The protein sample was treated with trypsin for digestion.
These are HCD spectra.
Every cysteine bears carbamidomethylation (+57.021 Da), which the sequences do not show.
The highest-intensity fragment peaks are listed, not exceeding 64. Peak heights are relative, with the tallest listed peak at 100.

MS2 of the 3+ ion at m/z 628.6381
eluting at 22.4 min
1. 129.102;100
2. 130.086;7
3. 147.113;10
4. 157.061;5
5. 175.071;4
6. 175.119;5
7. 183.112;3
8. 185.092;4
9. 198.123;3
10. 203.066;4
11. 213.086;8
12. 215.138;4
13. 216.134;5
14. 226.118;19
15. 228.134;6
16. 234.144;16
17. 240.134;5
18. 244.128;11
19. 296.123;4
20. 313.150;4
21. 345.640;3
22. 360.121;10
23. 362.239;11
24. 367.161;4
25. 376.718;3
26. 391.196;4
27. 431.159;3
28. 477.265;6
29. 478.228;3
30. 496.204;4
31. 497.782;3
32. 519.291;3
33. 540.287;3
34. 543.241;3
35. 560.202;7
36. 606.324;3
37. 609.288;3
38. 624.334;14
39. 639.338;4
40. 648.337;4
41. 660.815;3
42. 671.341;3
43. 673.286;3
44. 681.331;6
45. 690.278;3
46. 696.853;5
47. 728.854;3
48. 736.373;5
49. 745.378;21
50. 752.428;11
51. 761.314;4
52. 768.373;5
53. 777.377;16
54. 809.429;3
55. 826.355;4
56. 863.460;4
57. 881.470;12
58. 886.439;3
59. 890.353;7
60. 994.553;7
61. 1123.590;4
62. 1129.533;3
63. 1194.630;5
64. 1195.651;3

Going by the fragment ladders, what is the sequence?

Neutral precursor mass: 1882.892 Da, from m/z 628.6381 at charge 3+.

In the y series, reading runs from the C-terminus and begins at water plus a proton (19.018):
y1 147.113: +128.095 = K
y2 234.144: +87.031 = S
y3 362.239: +128.095 = K
y4 477.265: +115.026 = D
y5 624.334: +147.069 = F
y6 752.428: +128.094 = K
y7 881.470: +129.042 = E
y8 994.553: +113.083 = L/I
y9 1123.590: +129.037 = E
y10 1194.630: +71.040 = A
What remains between the final y ion and the whole peptide (MH+)? 689.27 = an unassigned stretch

b ladder (N-terminus first), start = proton (1.007):
b2 203.066: +202.059 = possibly A + M, or D + S
b(n) 543.241: +340.175 = an unassigned stretch
b(n) 690.278: +147.037 = M(+15.99)
b(n) 761.314: +71.036 = A
b(n) 890.353: +129.039 = E

So far the sequence reads [202.059 Da][340.175 Da]M[Oxidation]AELEKFDKSK, with masses in place of the unread parts. Mass does not tell L from I, so L stands for either.

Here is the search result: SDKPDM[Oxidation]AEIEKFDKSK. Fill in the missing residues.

202.059 Da is SD, whose residues add up to 202.059.
340.175 Da is KPD, whose residues add up to 340.175.
Total: 1882.898 Da calculated, 1882.892 Da from the precursor.

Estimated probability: 0.99
Peak annotations: {"129.102": "y1-H2O", "130.086": "y1-NH3", "147.113": "y1", "175.071": "a2", "203.066": "b2", "216.134": "y2-H2O", "234.144": "y2", "313.150": "b3-H2O", "345.640": "b6++", "360.121": "int. PDM[Oxidation]", "362.239": "y3", "376.718": "y6++", "391.196": "int. KFD", "431.159": "int. PDM[Oxidation]A", "477.265": "y4", "478.228": "int. FDKS", "497.782": "y8++", "519.291": "int. KFDK", "543.241": "b5", "560.202": "int. PDM[Oxidation]AE", "606.324": "y5-H2O", "624.334": "y5", "639.338": "y11-CH4SO++", "671.341": "y11++", "673.286": "int. PDM[Oxidation]AEI", "690.278": "b6", "696.853": "y12-CH4SO++", "728.854": "y12++", "745.378": "y13-CH4SO++", "752.428": "y6", "761.314": "b7", "768.373": "y13-H2O++", "777.377": "y13++", "826.355": "b8-CH4SO", "863.460": "y7-H2O", "881.470": "y7", "890.353": "b8", "994.553": "y8", "1123.590": "y9", "1194.630": "y10"}